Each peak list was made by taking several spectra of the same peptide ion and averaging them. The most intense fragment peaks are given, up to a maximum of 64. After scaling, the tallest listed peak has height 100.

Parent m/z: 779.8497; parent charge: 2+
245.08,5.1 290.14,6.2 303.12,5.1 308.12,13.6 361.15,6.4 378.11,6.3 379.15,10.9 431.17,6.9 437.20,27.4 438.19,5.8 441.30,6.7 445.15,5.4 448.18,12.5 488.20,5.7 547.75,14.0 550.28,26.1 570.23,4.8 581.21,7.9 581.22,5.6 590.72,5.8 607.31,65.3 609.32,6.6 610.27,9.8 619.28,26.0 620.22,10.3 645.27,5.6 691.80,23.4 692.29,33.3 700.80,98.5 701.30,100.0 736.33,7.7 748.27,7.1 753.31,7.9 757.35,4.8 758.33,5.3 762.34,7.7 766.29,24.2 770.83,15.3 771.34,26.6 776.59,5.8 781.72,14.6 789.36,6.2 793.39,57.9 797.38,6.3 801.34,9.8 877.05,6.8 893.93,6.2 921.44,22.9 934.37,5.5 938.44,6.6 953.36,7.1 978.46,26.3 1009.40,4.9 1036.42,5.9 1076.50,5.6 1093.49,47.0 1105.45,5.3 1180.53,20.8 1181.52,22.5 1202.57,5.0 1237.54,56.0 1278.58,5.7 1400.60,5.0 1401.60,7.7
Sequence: SAYGSN[+0.9840]GQWGLFDR
Conf.: almost certain
Theoretical neutral mass: 1557.6848 Da | Backbone bonds with an ion: 12 of 13 | Order taken from the database: D13-R14
Fragment matches: [(290.14, "y2"), (308.12, "YGS internal"), (361.15, "b4-H2O"), (379.15, "b4"), (437.20, "y3"), (448.18, "b5-H2O"), (550.28, "y4"), (581.22, "b6"), (607.31, "y5"), (610.27, "y11-H2O²⁺"), (619.28, "y11²⁺"), (620.22, "b7-H2O"), (691.80, "y12-H2O²⁺"), (692.29, "y12-NH3²⁺"), (700.80, "y12²⁺"), (701.30, "y12²⁺ 13C"), (736.33, "y13²⁺"), (748.27, "b8-H2O"), (766.29, "b8"), (770.83, "parent-H2O²⁺"), (771.34, "parent-NH3²⁺"), (793.39, "y6"), (921.44, "y7"), (934.37, "b9-H2O"), (978.46, "y8"), (1009.40, "b10"), (1093.49, "y9"), (1105.45, "b11-NH3"), (1180.53, "y10"), (1181.52, "y10 13C"), (1237.54, "y11"), (1400.60, "y12"), (1401.60, "y12 13C")]

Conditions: Sample organism: Zea mays. Fragmented using CID.